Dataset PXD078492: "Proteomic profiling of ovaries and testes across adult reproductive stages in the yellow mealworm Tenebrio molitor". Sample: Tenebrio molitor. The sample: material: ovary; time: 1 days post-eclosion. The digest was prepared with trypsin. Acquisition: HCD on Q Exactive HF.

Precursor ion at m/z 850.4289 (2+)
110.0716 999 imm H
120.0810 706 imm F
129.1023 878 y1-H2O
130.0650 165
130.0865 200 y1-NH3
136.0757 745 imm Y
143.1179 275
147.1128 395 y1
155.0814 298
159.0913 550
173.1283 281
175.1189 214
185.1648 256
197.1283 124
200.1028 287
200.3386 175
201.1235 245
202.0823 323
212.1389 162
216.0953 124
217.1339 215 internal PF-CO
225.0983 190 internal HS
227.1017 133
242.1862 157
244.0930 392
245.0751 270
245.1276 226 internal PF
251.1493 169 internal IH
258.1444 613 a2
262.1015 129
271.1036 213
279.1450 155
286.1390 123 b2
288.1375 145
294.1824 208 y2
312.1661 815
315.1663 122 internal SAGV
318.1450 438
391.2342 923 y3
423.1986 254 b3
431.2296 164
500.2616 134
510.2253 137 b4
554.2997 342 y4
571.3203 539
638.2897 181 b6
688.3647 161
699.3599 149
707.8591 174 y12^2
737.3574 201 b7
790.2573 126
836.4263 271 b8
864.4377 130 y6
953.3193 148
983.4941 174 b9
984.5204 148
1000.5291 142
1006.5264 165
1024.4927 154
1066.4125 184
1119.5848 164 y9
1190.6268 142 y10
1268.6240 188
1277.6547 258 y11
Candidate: D[Carbamidomethyl]IHSAGVVFYYPFK [tentative, 40%]; [Carbamidomethyl]-DIHSAGVVFYYPFK [doubtful, 25%]